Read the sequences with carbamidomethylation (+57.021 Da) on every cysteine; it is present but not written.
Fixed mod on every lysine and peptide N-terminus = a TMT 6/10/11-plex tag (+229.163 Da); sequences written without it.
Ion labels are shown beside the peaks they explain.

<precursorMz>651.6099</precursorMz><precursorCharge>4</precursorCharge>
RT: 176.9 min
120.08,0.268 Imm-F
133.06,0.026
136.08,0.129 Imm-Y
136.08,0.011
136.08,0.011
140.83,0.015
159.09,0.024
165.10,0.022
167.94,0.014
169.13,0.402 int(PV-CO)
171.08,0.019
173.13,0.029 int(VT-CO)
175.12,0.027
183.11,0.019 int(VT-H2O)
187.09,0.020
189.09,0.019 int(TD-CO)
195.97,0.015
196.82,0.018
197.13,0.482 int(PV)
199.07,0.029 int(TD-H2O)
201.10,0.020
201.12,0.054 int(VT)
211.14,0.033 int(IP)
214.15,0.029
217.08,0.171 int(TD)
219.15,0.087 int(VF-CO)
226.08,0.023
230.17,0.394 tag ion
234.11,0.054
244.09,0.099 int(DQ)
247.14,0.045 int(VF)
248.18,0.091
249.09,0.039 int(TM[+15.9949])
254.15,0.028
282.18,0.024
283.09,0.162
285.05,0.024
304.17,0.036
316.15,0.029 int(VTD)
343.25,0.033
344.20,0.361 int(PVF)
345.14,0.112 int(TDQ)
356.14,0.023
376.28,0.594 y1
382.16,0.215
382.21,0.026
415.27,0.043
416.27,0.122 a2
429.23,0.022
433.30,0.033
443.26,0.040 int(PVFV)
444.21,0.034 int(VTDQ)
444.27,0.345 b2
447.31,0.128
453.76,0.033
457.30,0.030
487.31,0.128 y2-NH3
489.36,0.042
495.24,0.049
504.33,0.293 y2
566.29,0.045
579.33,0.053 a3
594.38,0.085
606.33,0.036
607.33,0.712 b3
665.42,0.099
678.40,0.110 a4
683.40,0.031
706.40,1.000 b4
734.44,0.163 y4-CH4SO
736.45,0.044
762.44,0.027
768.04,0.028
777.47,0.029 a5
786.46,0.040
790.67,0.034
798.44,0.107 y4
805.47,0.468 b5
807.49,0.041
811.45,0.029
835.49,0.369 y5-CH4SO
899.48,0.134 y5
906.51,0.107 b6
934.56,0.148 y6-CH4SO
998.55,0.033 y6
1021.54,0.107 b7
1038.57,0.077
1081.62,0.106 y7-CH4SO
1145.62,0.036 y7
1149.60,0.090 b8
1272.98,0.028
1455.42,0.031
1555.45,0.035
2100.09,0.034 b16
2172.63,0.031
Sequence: DVYVVTDQIPVFVTM[+15.9949]FQK
P(correct): 99%
Other contenders: none
Mods: oxidation on M15 | Chemical formula: C116[13C]8H193N23[15N]2O33S | Calculated monoisotopic mass: 2602.4122 Da | Intensity explained: 79% | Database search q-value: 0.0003 | Species: Homo sapiens | Measured neutral mass: 2602.410 Da

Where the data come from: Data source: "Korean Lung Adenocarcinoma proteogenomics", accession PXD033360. Origin (species): Homo sapiens. Experimental condition: material: lung tissue; clinical group: never-smoker lung adenocarcinoma without EGFR or ALK alteration; extract: tryptic peptides, high-pH reversed-phase fraction, global proteome; fraction: 19. The digestion used trypsin. Data were collected with HCD fragmentation on Q Exactive.